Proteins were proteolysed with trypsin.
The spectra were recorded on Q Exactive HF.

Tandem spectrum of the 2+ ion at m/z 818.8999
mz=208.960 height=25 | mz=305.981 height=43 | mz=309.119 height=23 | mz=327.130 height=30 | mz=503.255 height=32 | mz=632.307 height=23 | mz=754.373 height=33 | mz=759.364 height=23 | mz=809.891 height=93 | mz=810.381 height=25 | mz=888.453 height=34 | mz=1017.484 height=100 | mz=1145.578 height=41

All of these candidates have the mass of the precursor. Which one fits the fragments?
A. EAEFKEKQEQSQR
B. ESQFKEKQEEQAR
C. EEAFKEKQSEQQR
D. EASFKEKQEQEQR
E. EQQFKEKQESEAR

B: ESQFKEKQEEQAR. Matched b and y ions by option: 1 for A, 6 for B, 1 for C, 1 for D and 1 for E.

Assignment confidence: 99%
Fragment assignments: 327.130 [b3-H2O], 503.255 [y4], 632.307 [y5], 754.373 [y12^2], 809.891 [parent-H2O^2], 810.381 [parent-NH3^2], 888.453 [y7], 1017.484 [y8], 1145.578 [y9]